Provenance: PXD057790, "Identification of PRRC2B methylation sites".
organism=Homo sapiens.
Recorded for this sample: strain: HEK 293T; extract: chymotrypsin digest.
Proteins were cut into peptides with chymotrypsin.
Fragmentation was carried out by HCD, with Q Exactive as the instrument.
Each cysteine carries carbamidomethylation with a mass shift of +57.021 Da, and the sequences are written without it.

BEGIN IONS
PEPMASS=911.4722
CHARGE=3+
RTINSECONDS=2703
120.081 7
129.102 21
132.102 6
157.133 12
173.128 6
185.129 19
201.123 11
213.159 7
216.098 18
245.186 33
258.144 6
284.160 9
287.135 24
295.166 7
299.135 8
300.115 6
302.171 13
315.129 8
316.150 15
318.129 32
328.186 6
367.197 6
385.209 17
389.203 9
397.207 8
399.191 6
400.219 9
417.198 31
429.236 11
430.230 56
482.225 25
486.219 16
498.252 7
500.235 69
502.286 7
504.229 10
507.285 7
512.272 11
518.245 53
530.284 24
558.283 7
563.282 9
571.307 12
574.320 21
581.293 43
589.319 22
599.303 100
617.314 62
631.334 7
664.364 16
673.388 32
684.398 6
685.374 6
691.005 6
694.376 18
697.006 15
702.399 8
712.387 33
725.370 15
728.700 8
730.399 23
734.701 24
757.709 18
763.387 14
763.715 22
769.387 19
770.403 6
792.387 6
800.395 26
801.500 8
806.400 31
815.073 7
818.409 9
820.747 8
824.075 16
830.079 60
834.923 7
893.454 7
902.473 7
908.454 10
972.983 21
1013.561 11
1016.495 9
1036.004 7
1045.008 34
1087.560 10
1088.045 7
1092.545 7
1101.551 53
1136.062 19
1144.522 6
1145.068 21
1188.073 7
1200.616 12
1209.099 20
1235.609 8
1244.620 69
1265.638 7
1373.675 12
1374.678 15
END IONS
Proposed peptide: SSSAKIVKPN[Deamidated]GEKPDEFESGISQALL 0.98
PTMs: deamidation on N10
Theoretical neutral mass: 2731.3916 Da
Precursor mass error: +1.2 ppm
Explained intensity: 27%
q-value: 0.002
Protein match: Small ribosomal subunit protein eS7 (RPS7, P62081)
Neutral mass: 2731.395 Da
Order not shown by the fragments: S1-I6, K8-N10, G11-K13, P14-D15
Annotation: b24(2+) (1244.62), b21(2+) (1101.55), b20(2+) (1045.01), y2 (245.19), b7 (673.39), internal-SQA (287.14), b18(2+) (972.98), b22(2+) (1145.07), b6 (574.32), b23(2+) (1209.10), b22-H2O(2+) (1136.06), b13(2+) (664.36), b10 (1013.56), b17(2+) (908.45), internal-ISQA (400.22), b19(2+) (1016.50), b24-H2O(2+) (1235.61), b4-H2O (315.13), b16(2+) (834.92), b21-H2O(2+) (1092.55), b20-H2O(2+) (1036.00), b10(2+) (507.29), Imm-F (120.08), b15(2+) (770.40), internal-SGI (258.14), y7-NH3 (684.40), y1 (132.10)